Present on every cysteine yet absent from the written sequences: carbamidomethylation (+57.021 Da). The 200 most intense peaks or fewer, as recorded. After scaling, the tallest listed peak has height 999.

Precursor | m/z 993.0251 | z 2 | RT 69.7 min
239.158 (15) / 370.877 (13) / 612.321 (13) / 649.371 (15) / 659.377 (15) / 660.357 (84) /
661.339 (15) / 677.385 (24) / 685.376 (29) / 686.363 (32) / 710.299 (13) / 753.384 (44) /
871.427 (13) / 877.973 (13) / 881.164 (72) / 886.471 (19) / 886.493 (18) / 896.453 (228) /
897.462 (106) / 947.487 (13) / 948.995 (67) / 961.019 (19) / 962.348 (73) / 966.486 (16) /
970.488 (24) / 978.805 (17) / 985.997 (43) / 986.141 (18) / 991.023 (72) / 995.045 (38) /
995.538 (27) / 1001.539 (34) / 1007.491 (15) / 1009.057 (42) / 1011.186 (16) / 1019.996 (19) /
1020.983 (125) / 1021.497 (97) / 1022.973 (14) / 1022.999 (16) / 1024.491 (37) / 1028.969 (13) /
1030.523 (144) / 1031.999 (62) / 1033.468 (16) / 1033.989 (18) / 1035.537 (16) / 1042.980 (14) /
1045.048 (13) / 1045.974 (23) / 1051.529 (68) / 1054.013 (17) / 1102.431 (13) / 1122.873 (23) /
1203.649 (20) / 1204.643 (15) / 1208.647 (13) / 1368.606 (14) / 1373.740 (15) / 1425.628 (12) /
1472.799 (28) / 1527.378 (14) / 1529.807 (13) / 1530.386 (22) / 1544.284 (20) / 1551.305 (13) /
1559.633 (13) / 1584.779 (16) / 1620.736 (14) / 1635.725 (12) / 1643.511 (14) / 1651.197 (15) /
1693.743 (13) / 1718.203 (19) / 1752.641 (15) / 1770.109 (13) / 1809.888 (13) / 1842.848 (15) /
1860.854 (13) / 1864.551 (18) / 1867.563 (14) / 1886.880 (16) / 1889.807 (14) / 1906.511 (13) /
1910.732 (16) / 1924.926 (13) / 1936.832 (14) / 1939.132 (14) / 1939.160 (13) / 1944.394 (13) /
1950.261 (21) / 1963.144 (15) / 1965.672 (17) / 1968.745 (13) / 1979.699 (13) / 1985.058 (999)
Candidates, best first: {"VNPVMAGINPLDYNVIAGK": "60%"}
Fragment annotation: y11 (1203.649), y13 +GI (1373.740), y17^2 (886.471), b6 (612.321), b9 +GIN (896.453), y17-NH3^2 (877.973), precursor (1985.058), b9+i (897.462), y11+i (1204.643)

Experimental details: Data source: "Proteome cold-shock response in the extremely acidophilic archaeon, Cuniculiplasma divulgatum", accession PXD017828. The sample is from Cuniculiplasma divulgatum. Experimental condition: strain: S5 (JCM 30642T); material: cells; medium: modified DSMZ medium 88. The proteins were cleaved with trypsin.